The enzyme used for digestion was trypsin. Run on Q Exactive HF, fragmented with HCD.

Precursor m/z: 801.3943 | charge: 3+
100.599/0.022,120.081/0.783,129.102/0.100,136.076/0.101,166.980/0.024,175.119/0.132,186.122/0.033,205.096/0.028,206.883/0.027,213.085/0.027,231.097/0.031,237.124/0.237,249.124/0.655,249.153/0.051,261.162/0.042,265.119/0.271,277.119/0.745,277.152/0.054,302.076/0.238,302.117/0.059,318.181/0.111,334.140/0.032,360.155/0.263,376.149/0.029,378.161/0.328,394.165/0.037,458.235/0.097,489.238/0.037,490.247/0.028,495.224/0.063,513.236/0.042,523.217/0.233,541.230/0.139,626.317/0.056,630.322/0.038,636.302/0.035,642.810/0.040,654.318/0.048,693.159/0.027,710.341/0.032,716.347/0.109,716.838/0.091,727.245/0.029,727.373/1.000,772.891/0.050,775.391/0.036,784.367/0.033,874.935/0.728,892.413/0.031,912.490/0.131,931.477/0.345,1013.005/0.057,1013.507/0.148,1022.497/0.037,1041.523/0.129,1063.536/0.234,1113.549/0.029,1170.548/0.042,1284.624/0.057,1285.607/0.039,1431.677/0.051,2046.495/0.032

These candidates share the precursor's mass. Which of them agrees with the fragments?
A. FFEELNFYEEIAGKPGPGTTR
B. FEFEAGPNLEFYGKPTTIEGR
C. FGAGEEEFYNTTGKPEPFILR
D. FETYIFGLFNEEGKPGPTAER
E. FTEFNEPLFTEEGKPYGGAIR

Answer: D

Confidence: very high
Matched peaks:
120.081 → immonium F
136.076 → immonium Y
175.119 → y1
205.096 → int FG
213.085 → int ET-18
231.097 → int ET
237.124 → int TY-28
249.124 → a2
261.162 → int IF
265.119 → int TY
277.119 → b2
318.181 → int IFG
360.155 → b3-18
378.161 → b3
458.235 → y4-18
513.236 → a4
523.217 → b4-18
541.230 → b4
626.317 → a5
630.322 → y6
636.302 → b5-18
642.810 → y12^2
654.318 → b5
710.341 → y7-17
716.347 → y13^2
727.373 → y7
772.891 → y14^2
874.935 → y16^2
912.490 → y9
931.477 → y17^2
1013.005 → y18^2
1041.523 → y10
1063.536 → y19^2
1284.624 → y12
1431.677 → y13